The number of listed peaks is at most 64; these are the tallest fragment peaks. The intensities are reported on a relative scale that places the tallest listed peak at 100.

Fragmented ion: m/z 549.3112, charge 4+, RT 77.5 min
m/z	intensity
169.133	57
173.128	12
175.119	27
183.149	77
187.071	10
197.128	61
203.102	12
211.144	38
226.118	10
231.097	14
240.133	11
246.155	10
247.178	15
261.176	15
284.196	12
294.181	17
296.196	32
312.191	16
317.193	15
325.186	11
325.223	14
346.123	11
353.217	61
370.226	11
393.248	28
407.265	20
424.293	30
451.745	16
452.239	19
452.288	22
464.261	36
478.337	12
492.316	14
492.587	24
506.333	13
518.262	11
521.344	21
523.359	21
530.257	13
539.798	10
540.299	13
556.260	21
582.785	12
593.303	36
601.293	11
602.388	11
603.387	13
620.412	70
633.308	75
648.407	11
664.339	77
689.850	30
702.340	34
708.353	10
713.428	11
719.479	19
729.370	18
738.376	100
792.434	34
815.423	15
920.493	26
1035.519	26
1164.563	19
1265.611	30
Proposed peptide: VKPVPVVPLTEDQKAEFAAR, 99%
Modifications: none | Chemical formula: C100H164N26O29 | Mass error: -0.0 ppm | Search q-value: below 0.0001 | From protein: Rhamnosyl transferase (SPO3502, Q5LMR1) | Species: Ruegeria pomeroyi | Neutral mass: 2193.216 Da | Residues whose order the peaks leave open: V1-P3
Interpreted peaks: [(738.38, "y13(2+)"), (664.34, "y6"), (633.31, "y11(2+)"), (620.41, "b6"), (197.13, "int(PV)"), (169.13, "int(PV-CO)"), (211.14, "b2-NH3"), (464.26, "y4"), (593.30, "y5"), (792.43, "y7"), (296.20, "int(VPV)"), (689.85, "y12(2+)"), (424.29, "b4"), (1265.61, "y11"), (393.25, "int(PVPV)"), (175.12, "y1"), (1035.52, "y9"), (920.49, "y8"), (492.59, "y13(3+)"), (556.26, "int(PLTED)"), (521.34, "b5"), (407.27, "b4-NH3"), (719.48, "b7"), (452.24, "y8-NH3(2+)"), (1164.56, "y10"), (729.37, "y13-H2O(2+)"), (294.18, "int(PVP)"), (312.19, "int(PLT)"), (451.75, "y8-H2O(2+)"), (261.18, "b5(2+)"), (317.19, "y3"), (325.22, "b3"), (231.10, "int(TE)"), (492.32, "int(PVPVV)"), (603.39, "b6-NH3"), (506.33, "int(PVVPL)"), (203.10, "int(TE-CO)"), (582.79, "y10(2+)"), (518.26, "y9(2+)"), (346.12, "int(TED)"), (246.16, "y2")]

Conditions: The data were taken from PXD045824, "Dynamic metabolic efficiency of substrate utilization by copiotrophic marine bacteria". The study covers Alteromonas macleodii and Ruegeria pomeroyi DSS-3. Conditions of this sample: strain: DSS-3; material: cells; medium: acetate. Digestion enzyme: trypsin. The experiment used Orbitrap Fusion as its mass spectrometer.